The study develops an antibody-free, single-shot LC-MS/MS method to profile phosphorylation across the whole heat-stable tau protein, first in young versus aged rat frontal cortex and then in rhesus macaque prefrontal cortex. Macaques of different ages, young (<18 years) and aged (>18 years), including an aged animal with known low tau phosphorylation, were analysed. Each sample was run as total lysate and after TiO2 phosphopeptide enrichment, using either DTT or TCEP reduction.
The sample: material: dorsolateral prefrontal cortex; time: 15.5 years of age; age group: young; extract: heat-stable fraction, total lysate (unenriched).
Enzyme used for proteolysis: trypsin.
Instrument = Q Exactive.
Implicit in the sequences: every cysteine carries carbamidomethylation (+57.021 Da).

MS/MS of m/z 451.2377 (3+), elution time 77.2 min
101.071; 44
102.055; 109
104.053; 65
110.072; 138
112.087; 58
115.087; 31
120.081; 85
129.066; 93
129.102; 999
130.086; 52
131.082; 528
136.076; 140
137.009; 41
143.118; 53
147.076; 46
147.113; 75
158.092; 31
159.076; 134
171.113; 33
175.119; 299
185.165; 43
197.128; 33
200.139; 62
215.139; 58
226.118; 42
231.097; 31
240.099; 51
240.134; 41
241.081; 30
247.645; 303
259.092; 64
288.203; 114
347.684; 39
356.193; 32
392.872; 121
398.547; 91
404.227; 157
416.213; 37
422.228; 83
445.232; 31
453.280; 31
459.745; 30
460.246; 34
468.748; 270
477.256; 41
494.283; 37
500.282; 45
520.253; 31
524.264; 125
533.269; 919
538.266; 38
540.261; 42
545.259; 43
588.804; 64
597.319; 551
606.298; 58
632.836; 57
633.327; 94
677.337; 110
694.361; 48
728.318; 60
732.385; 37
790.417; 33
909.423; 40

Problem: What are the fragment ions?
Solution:
y1: 175.119
y3: 494.283
y3²⁺: 247.645
y5: 694.361
y5²⁺: 347.684
y6²⁺: 404.227
y7²⁺: 468.748
y8²⁺: 533.269
y9²⁺: 597.319
y9³⁺: 398.547
y10²⁺: 632.836
y10³⁺: 422.228
b2: 159.076
b4: 416.213
b5: 545.259
y1-NH3: 158.092
y3-NH3: 477.256
y4-NH3: 606.298
y5-NH3: 677.337
y6-NH3: 790.417
y7-H2O²⁺: 459.745
y8-H2O²⁺: 524.264
y9-NH3²⁺: 588.804
a2: 131.082
parent-H2O³⁺: 445.232
internal AK: 200.139
internal EE-CO: 231.097
internal EE-H2O: 241.081
internal EE: 259.092
internal AEYR: 520.253
imm. E: 102.055
imm. R-NH3: 112.087
imm. Y: 136.076
y7-H2O²⁺ isotope: 460.246

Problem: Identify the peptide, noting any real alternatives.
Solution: SAKEEIAEYRR (prob. 99%)